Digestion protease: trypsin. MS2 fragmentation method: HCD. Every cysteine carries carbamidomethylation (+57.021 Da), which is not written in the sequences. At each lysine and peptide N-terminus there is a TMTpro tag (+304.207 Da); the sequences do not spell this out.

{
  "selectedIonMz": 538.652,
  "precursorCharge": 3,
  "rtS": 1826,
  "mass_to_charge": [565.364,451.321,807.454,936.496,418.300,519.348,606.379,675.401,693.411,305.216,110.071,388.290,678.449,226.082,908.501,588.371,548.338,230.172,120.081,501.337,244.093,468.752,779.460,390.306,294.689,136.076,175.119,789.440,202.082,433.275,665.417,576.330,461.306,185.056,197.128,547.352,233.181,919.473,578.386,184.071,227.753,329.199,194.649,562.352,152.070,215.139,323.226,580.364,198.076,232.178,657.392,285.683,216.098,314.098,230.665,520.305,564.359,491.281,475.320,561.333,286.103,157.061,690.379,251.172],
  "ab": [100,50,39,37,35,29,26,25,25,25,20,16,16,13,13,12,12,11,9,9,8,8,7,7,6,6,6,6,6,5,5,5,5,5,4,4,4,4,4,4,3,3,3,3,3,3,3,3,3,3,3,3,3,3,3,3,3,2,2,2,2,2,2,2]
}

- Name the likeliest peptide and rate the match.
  {"LTSSNEINK": 0.99}

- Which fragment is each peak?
  451.321 -> y1, 565.364 -> y2, 678.449 -> y3, 418.300 -> b1, 519.348 -> b2, 606.379 -> b3, 693.411 -> b4, 807.454 -> b5, 936.496 -> b6, 547.352 -> y2-H2O, 548.338 -> y2-NH3, 501.337 -> b2-H2O, 588.371 -> b3-H2O, 675.401 -> b4-H2O, 789.440 -> b5-H2O, 919.473 -> b6-NH3, 390.306 -> a1, 578.386 -> a3, 665.417 -> a4, 779.460 -> a5, 908.501 -> a6, 184.071 -> int(SN-H2O), 202.082 -> int(SN), 216.098 -> int(NE-CO), 226.082 -> int(NE-H2O), 244.093 -> int(NE), 305.216 -> whole tag

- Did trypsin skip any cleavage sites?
  None.

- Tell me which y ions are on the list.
  y1, y2 and y3.